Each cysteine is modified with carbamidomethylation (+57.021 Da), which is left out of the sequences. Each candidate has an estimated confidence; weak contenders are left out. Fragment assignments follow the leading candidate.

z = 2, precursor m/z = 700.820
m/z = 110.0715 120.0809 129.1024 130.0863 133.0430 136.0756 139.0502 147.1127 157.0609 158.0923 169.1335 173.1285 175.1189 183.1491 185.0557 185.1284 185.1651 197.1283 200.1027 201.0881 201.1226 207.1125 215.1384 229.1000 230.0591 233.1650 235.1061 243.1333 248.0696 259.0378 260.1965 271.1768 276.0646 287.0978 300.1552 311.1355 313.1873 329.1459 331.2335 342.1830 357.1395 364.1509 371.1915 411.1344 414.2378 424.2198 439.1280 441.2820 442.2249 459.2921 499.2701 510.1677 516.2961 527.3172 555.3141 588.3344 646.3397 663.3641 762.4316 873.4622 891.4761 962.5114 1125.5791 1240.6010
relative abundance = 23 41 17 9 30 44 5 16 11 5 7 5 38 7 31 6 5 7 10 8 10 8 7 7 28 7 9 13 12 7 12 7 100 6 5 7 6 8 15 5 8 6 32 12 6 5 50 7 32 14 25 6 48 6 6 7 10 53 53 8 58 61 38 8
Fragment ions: y1 +R 175.1189, y4 +PML 516.2961, y5 +F 663.3641, y6 +V 762.4316, y7 +E 891.4761, y8 +A 962.5114, y9 +Y 1125.5791, y10 +D 1240.6010, b2 +CD 276.0646, b3 +Y 439.1280, b4 +A 510.1677, y1-NH3 158.0923, y2-NH3 271.1768, y4-NH3 499.2701, y5-NH3 646.3397, y7-H2O 873.4622, a1 133.0430, a2 248.0696, a3 411.1344, internal AE 201.0881, internal YA-CO 207.1125, internal PM 229.1000, internal YA 235.1061, internal AEV 300.1552, internal PML 342.1830, internal YAE 364.1509, immonium F 120.0809, immonium Y 136.0756
Interpretation: CDYAEVFPMLR (99%)
PTMs: only the fixed ones | Elemental formula: C62H93N15O18S2 | Monoisotopic mass: 1399.6264 Da | Bond coverage: 8 of 10 | Protein: Large ribosomal subunit protein uL16m (LOC118266901, A0A2H1WHI6) | Neutral mass: 1399.625 Da | Residues the ladder does not order: P8-L10

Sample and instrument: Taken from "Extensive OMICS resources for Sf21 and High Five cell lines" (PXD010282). The study covers Spodoptera frugiperda and Trichoplusia ni. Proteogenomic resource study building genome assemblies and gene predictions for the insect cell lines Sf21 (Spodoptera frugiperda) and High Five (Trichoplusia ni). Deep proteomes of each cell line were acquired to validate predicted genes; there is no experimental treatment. Conditions of this sample: strain: Sf21; material: cells; extract: tryptic peptides, high pH reversed-phase prefractionated; method: MaxQuant Andromeda peak list, HCD FTMS. The protease used was trypsin. Multiply charged fragments may be listed at their singly charged m/z, since the data were charge-deconvoluted.